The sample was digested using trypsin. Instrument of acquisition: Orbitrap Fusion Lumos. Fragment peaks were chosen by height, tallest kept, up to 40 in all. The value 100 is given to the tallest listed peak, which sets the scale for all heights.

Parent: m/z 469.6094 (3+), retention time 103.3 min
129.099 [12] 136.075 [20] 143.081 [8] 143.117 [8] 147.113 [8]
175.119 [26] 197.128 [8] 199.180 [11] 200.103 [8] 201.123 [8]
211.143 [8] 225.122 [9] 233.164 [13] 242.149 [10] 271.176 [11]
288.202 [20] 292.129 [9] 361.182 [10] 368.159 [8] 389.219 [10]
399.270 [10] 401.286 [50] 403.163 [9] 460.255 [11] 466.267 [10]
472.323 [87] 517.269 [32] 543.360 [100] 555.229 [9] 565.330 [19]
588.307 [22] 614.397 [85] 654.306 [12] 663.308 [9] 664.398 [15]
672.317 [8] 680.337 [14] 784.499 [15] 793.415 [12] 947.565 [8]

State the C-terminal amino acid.
The residue is arginine (R).

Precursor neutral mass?
Multiplying (m/z − 1.00728) by 3 gives a neutral mass of 1405.806 Da.

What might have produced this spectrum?
FLQAYGLAAALIR (prob. 0.99)

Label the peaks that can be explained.
543.360 y5, 472.323 y4, 614.397 y6, 401.286 y3, 175.119 y1, 288.202 y2, 136.075 Y immonium, 784.499 y8, 680.337 b6, 233.164 a2, 793.415 b7, 271.176 y2-NH3, 460.255 b4, 389.219 b3, 242.149 int(LQ), 663.308 b6-NH3, 292.129 int(AYG), 143.081 int(AA), 947.565 y9, 200.103 int(QA)

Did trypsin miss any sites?
Zero missed sites.